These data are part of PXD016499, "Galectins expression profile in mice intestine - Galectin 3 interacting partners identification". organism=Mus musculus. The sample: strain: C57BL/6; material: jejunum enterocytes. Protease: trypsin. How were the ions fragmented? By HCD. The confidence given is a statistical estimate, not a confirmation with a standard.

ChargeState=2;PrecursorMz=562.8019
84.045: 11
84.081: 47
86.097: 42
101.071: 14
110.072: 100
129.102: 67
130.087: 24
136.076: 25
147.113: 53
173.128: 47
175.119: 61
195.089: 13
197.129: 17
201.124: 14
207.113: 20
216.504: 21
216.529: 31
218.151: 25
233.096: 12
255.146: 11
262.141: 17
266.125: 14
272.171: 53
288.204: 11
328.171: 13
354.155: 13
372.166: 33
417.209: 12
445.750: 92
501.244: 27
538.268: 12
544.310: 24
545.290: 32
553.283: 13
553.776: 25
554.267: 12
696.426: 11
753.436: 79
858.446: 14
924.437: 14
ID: AYHGGHLTIR - 99%
Molecular formula: C50H77N17O13; Precursor mass error: +0.5 ppm; Explained intensity: 43%; Bond coverage: 5 of 9; Organism: Mus musculus; Observed mass: 1123.589 Da
Peak annotations: {"imm(L/I)": 86.097, "imm(H)": 110.072, "imm(Y)": 136.076, "y1": 175.119, "int(HG)": 195.089, "a2": 207.113, "y2": 288.204, "b3-H2O": 354.155, "b3": 372.166, "y8^2+": 445.750, "y6": 696.426, "y7": 753.436}